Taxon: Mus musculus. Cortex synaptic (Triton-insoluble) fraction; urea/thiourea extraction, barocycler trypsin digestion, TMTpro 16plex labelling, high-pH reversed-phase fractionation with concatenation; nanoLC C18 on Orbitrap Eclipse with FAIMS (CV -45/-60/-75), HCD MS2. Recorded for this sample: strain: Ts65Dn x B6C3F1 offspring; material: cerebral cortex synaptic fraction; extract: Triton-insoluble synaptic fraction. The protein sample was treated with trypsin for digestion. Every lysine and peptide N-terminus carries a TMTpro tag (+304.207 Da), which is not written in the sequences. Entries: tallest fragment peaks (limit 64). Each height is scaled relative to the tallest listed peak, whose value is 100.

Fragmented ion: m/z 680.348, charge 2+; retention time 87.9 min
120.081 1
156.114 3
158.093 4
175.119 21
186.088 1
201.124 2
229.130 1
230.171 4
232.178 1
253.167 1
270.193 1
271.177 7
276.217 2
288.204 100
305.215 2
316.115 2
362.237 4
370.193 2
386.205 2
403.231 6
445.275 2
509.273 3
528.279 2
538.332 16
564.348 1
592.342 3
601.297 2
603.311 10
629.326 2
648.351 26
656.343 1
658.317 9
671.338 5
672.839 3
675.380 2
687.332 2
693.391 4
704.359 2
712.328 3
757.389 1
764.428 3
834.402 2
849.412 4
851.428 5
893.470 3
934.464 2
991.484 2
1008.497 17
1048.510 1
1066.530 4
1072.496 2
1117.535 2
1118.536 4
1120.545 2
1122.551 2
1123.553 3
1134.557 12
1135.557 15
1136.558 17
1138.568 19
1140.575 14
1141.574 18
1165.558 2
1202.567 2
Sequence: GM[+15.9949]FTAEDLR (99%)
Matched intensity: 56%
Ions assigned:
288.204,y2
648.351,precursor-CH4SO++
175.119,y1
1008.497,b7-CH4SO
603.311,y5
271.177,y2-NH3
403.231,y3
851.428,y7
158.093,y1-NH3
362.237,b1
693.391,b4-CH4SO
764.428,b5-CH4SO
893.470,b6-CH4SO
592.342,b3-CH4SO
509.273,b2
445.275,b2-CH4SO
704.359,y6
1072.496,b7
386.205,y3-NH3
934.464,y8-CH4SO
305.215,intact tag
316.115,int. AED
834.402,y7-NH3
687.332,y6-NH3
656.343,b3
757.389,b4
120.081,Imm-F
270.193,y2-H2O